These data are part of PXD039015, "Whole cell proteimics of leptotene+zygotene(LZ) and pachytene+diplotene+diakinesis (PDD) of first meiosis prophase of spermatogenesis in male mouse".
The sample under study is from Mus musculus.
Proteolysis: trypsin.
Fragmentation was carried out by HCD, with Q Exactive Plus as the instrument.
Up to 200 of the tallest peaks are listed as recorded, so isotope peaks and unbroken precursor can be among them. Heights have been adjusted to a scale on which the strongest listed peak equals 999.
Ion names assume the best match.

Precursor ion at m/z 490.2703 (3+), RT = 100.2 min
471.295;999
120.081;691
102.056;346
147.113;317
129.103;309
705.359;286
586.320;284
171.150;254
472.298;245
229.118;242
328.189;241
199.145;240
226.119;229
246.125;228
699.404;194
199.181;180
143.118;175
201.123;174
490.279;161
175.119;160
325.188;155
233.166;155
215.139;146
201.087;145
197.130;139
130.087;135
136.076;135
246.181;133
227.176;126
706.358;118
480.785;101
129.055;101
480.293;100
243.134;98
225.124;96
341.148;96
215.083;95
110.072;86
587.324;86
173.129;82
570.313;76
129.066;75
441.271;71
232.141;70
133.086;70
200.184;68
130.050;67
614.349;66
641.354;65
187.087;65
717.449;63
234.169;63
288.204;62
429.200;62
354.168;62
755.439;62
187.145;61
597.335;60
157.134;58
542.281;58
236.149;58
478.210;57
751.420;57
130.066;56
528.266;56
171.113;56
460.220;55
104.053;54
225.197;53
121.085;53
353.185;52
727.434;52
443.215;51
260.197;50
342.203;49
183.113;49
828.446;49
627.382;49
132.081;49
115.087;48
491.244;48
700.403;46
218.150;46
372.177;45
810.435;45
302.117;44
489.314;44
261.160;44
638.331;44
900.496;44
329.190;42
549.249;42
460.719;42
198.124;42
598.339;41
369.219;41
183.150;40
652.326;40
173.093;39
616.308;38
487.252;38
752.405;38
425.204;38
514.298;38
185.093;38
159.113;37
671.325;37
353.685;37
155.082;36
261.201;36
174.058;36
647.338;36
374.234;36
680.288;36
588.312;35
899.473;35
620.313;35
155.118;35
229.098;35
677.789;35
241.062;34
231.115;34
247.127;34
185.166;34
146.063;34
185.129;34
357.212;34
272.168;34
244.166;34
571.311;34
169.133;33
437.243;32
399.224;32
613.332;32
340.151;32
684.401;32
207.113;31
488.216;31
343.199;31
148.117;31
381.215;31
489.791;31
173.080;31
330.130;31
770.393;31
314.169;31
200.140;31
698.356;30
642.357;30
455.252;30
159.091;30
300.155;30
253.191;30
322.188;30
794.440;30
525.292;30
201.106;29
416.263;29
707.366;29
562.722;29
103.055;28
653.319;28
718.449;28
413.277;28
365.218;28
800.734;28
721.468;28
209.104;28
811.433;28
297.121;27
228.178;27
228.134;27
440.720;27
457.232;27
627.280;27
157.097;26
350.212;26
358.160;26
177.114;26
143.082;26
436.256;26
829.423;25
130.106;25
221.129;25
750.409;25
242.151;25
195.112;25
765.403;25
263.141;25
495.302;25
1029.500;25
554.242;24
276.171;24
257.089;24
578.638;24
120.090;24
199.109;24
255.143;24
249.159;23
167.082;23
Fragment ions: 471.30 y4; 102.06 imm(E); 147.11 y1; 129.10 y1-H2O; 586.32 y5; 171.15 a2; 472.30 y4 M+1; 328.19 b3; 199.15 b2; 699.40 y6; 325.19 int PQV; 130.09 y1-NH3; 246.18 y2; 341.15 int DPQ; 587.32 y5 M+1; 570.31 b5; 441.27 b4; 641.35 b6; 429.20 int AEID; 354.17 int EIE-H2O; 236.15 y4²⁺; 443.22 int EIEA; 342.20 int VEI; 828.45 y7; 700.40 y6 M+1; 372.18 int EIE; 810.44 y7-H2O; 329.19 b3 M+1; 899.47 y8; 357.21 y3-NH3; 340.15 int EID-H2O; 148.12 y1 M+1; 330.13 int EAE; 770.39 b7; 314.17 int IEA; 642.36 b6 M+1; 413.28 a4; 811.43 y7-H2O M+1; 358.16 int EID
Matches:
1. VVEIEAEIDPQVK: 99%
Modified residues: none; Precursor error: +4.8 ppm; Source protein: Nuclear autoantigenic sperm protein (Nasp, Q99MD9); Order taken from the database: P10-Q11